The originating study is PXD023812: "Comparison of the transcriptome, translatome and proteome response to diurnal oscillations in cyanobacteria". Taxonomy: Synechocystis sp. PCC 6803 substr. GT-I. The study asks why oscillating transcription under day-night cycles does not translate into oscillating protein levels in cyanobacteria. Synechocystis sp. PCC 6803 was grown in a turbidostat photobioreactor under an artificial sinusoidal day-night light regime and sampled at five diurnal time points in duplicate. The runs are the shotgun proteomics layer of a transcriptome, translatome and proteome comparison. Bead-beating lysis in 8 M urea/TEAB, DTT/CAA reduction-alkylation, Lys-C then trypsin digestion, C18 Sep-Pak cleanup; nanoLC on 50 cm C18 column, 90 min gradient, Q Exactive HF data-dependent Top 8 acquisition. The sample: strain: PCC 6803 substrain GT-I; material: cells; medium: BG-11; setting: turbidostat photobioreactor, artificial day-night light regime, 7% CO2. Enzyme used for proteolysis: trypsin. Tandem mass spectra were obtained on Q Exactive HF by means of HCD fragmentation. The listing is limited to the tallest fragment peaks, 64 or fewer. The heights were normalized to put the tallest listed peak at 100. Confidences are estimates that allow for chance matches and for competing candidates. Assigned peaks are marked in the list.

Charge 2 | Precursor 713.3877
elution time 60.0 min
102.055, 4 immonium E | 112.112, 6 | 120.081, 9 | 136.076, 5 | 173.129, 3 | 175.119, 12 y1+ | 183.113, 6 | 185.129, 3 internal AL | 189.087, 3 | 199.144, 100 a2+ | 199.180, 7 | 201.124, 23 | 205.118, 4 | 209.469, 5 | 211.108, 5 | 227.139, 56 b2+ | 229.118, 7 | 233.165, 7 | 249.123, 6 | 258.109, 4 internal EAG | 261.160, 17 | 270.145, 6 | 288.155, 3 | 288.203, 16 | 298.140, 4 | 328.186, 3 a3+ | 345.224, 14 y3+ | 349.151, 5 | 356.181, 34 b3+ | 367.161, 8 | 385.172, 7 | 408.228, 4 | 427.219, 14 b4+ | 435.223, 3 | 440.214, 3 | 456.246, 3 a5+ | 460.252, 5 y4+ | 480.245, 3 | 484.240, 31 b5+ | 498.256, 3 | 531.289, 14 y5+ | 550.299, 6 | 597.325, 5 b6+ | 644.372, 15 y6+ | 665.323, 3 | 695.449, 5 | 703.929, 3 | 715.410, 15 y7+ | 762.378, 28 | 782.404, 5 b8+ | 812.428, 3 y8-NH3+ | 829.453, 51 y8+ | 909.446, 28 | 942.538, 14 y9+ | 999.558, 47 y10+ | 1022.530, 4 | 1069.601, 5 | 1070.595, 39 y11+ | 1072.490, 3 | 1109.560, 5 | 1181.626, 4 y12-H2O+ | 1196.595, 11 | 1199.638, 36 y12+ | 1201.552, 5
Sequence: [Delta:H(2)C(2)]-SLEAGINALADAVR [80%]